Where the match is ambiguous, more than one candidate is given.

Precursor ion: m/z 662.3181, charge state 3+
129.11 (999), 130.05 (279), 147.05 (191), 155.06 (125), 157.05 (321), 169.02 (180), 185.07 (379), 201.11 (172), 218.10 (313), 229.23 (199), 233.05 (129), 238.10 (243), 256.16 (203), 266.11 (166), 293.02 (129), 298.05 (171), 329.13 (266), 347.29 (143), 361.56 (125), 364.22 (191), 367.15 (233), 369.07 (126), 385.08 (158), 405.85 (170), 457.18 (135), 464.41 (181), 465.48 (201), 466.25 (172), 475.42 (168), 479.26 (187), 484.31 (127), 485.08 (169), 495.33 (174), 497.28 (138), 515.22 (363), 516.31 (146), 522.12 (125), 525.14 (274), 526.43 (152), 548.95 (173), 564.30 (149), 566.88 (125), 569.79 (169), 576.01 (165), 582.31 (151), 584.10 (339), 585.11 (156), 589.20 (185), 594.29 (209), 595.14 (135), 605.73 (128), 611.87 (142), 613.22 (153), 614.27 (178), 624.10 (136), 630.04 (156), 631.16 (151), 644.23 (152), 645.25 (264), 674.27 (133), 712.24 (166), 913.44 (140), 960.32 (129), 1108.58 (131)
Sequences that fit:
  SPAEVKS[Phospho]PVTVKS[Phospho]PAEAK | 85%
  SPAEVKSPVT[Phospho]VKS[Phospho]PAEAK | 15%
Same sequence; the site is what is uncertain.
Elemental formula: C80H139N21O33P2; Matched intensity: 38%; From protein: Neurofilament heavy polypeptide (Nefh, P16884); Organism: Rattus norvegicus; Precursor neutral mass: 1983.932 Da
Peaks accounted for (first sequence): 129.11 -> y1-H2O | 147.05 -> y1 | 157.05 -> a2 | 185.07 -> b2 | 201.11 -> y2-NH3 | 218.10 -> y2 | 238.10 -> b3-H2O | 256.16 -> b3 | 329.13 -> y3-H2O | 347.29 -> y3 | 367.15 -> b4-H2O | 385.08 -> b4 | 479.26 -> b9-H2O++ | 484.31 -> b5 | 515.22 -> y5 | 516.31 -> y5 isotope | 594.29 -> b6-H2O | 1108.58 -> y11-H3PO4

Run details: Sampled organism(s): Rattus norvegicus. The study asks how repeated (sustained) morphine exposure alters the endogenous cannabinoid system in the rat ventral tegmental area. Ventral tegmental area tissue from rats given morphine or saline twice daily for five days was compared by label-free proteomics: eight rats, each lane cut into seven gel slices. Conditions of this sample: strain: Sprague Dawley; material: ventral tegmental area tissue; extract: RIPA lysate, SDS-PAGE in-gel trypsin digest. For these measurements the instrument was Orbitrap Fusion Lumos. MS2 resolution: low (0.5 m/z tolerance).